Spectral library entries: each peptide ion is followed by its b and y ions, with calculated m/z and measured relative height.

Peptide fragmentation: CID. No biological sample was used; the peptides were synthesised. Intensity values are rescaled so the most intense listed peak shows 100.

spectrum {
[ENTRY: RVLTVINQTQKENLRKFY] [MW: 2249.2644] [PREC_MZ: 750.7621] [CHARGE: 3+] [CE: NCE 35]
| mass | Intensity [%] | assignment |
| ---: | ---: | ---: |
| 229.126 | 3 | y3^2 |
| 256.177 | 3 | b2 |
| 285.192 | 3 | b5^2 |
| 307.176 | 3 | y4^2 |
| 329.150 | 32 | y2 |
| 363.719 | 1 | y5^2 |
| 369.261 | 6 | b3 |
| 398.756 | 5 | b7^2 |
| 457.245 | 21 | y3 |
| 462.785 | 4 | b8^2 |
| 470.309 | 38 | b4 |
| 485.261 | 11 | y7^2 |
| 513.309 | 13 | b9^2 |
| 549.309 | 14 | y8^2 |
| 569.377 | 100 | b5 |
| 613.338 | 19 | y9^2 |
| 613.346 | 19 | y4 |
| 641.385 | 63 | b11^2 |
| 682.461 | 53 | b6 |
| 705.907 | 45 | b12^2 |
| 726.430 | 14 | y5 |
| 727.891 | 12 | y11^2 |
| 762.928 | 15 | b13^2 |
| 784.913 | 12 | y12^2 |
| 796.504 | 29 | b7 |
| 819.470 | 6 | b14^2 |
| 840.473 | 43 | y6 |
| 841.455 | 23 | y13^2 |
| 897.521 | 43 | b15^2 |
| 924.562 | 25 | b8 |
| 941.513 | 12 | y15^2 |
| 961.568 | 33 | b16^2 |
| 969.515 | 57 | y7 |
| 998.055 | 18 | y16^2 |
| 1025.610 | 25 | b9 |
| 1047.589 | 28 | y17^2 |
| 1097.610 | 46 | y8 |
| 1153.669 | 33 | b10 |
| 1225.669 | 18 | y9 |
| 1281.764 | 3 | b11 |
| 1326.716 | 12 | y10 |
| 1410.806 | 1 | b12 |
}

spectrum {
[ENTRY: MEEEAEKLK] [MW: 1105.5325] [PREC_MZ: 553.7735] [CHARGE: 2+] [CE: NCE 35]
| mass | Intensity [%] | assignment |
| ---: | ---: | ---: |
| 259.171 | 4 | y4^2 |
| 260.197 | 7 | y2 |
| 261.090 | 30 | b2 |
| 294.689 | 1 | y5^2 |
| 359.211 | 1 | y6^2 |
| 388.292 | 17 | y3 |
| 390.133 | 12 | b3 |
| 423.732 | 12 | y7^2 |
| 424.179 | 12 | b7^2 |
| 480.721 | 1 | b8^2 |
| 488.253 | 15 | y8^2 |
| 517.334 | 13 | y4 |
| 519.176 | 7 | b4 |
| 588.372 | 30 | y5 |
| 590.213 | 4 | b5 |
| 717.414 | 32 | y6 |
| 719.255 | 11 | b6 |
| 846.457 | 100 | y7 |
| 847.350 | 34 | b7 |
| 960.434 | 20 | b8 |
| 975.499 | 23 | y8 |
}

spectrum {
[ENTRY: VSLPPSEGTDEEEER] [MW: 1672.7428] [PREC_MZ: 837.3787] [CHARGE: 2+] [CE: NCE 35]
| mass | Intensity [%] | assignment |
| ---: | ---: | ---: |
| 300.192 | 1 | b3 |
| 304.162 | 1 | y2 |
| 397.245 | 1 | b4 |
| 433.204 | 1 | y3 |
| 454.186 | 1 | y7^2 |
| 494.297 | 1 | b5 |
| 562.247 | 1 | y4 |
| 581.329 | 1 | b6 |
| 590.734 | 1 | y10^2 |
| 639.260 | 1 | y11^2 |
| 687.786 | 100 | y12^2 |
| 691.289 | 1 | y5 |
| 710.372 | 2 | b7 |
| 744.328 | 12 | y13^2 |
| 767.393 | 1 | b8 |
| 787.844 | 1 | y14^2 |
| 806.316 | 1 | y6 |
| 868.441 | 1 | b9 |
| 907.364 | 1 | y7 |
| 964.385 | 4 | y8 |
| 983.468 | 1 | b10 |
| 1093.428 | 1 | y9 |
| 1112.511 | 1 | b11 |
| 1180.460 | 1 | y10 |
| 1241.553 | 1 | b12 |
| 1277.513 | 5 | y11 |
| 1370.596 | 1 | b13 |
| 1374.566 | 6 | y12 |
| 1487.650 | 1 | y13 |
| 1499.638 | 1 | b14 |
}

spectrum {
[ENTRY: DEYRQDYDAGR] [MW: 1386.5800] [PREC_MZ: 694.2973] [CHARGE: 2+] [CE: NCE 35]
| mass | Intensity [%] | assignment |
| ---: | ---: | ---: |
| 232.140 | 1 | y2 |
| 245.077 | 1 | b2 |
| 303.178 | 81 | y3 |
| 404.167 | 1 | b6^2 |
| 418.204 | 6 | y4 |
| 485.699 | 1 | b7^2 |
| 490.731 | 1 | y8^2 |
| 564.241 | 9 | b4 |
| 572.263 | 100 | y9^2 |
| 581.268 | 72 | y5 |
| 636.784 | 86 | y10^2 |
| 807.327 | 77 | b6 |
| 824.353 | 6 | y7 |
| 970.390 | 16 | b7 |
| 980.454 | 1 | y8 |
| 1085.417 | 100 | b8 |
| 1156.454 | 4 | b9 |
| 1213.476 | 5 | b10 |
}